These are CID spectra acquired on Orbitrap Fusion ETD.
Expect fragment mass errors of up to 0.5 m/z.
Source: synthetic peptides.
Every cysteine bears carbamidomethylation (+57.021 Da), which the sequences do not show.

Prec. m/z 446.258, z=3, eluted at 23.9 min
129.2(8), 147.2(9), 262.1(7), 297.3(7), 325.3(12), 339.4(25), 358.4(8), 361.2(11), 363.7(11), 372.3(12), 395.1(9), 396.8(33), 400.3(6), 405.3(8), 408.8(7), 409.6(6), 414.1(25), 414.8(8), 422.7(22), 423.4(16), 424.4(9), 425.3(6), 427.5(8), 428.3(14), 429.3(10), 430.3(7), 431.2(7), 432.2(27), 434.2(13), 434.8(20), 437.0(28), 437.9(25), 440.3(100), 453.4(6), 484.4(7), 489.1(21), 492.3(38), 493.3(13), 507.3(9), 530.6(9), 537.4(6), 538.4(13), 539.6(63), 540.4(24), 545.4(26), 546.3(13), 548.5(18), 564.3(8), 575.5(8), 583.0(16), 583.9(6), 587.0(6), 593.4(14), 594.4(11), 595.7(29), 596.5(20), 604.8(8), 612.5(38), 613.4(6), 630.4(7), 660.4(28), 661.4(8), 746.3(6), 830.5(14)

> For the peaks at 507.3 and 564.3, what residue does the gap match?
The separation is 57.0, consistent with glycine (G) at residue mass 57.0.

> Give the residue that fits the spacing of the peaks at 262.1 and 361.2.
The interval measures 99.1 and matches valine (V), residue mass 99.1.

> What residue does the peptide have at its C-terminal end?
Residue: lysine (K).

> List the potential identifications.
LKQHGLDLAVDK (confidence 99%)

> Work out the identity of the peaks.
440.3 precursor-H2O+++, 612.5 y11++, 396.8 b7++, 595.7 b11++, 660.4 y6+, 432.2 y4+, 545.4 y5+, 339.4 b6++, 548.5 y10++, 830.5 y8+, 538.4 b10++, 361.2 y3+, 507.3 b4+, 147.2 y1+, 129.2 y1-H2O+, 564.3 b5+, 661.4 y6+ isotope, 408.8 y11+++, 484.4 y9++, 262.1 y2+, 587.0 b11-H2O++, 453.4 b8++

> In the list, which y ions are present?
y1, y2, y3, y4, y5, y6, y8, y9, y10 and y11.

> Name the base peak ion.
m/z 440.3, ion precursor-H2O+++, the whole peptide after loss of water.

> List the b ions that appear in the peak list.
b4, b5, b6, b7, b8, b10 and b11.

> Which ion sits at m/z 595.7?
The signal at m/z 595.7 is annotated b11++: the first 11 residues (LKQHGLDLAVD), charge 2+.